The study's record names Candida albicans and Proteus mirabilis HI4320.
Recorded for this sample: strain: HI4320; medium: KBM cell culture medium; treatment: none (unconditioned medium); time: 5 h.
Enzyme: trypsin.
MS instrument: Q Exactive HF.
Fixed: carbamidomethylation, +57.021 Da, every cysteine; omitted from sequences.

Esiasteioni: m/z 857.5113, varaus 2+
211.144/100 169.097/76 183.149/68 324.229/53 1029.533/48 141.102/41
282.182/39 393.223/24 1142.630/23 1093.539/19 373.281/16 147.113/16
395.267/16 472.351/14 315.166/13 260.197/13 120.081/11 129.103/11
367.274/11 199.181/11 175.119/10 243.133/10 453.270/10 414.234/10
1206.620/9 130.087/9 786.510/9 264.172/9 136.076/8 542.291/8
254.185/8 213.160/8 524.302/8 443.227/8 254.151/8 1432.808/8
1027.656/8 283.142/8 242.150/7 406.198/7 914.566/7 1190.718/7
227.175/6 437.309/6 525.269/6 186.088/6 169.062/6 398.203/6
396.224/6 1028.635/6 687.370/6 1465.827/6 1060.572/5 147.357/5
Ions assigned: 147.113 y1 +K; 260.197 y2 +L; 373.281 y3 +L; 472.351 y4 +V; 786.510 y7 +SNI; 914.566 y8 +Q; 1027.656 y9 +L; 1190.718 y10 +Y; 169.097 b2 +AP; 282.182 b3 +I; 395.267 b4 +I; 687.370 b6 +EY; 129.103 y1-H2O; 130.087 y1-NH3; 264.172 b3-H2O; 141.102 a2; 254.185 a3; 367.274 a4; 315.166 SNI internal; 324.229 PII internal; 406.198 IEY internal; 414.234 SNIV internal; 443.227 LQSN internal; 453.270 PIIE internal; 136.076 immonium Y
Peptide call: APIIEYLQSNIVLLK
Confidence in the match: 99%
Theoretical neutral mass: 1713.0077 Da; Error: +0.2 ppm; Share of listed intensity explained: 48%; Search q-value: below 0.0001; From protein: Aconitate hydratase B (acnB, B4F0Y3); Taxon: Proteus mirabilis; Neutral mass: 1713.008 Da; Order taken from the database: A1-P2, S9-I11
Probable second peptide in the scan: GQPLILPEM(+15.99)VIDAFR (2+, m/z 857.96): 175.119 y1; 186.088 b2; 283.142 b3; 393.223 y3; 396.224 b4; 1093.539 y9; 1206.620 y10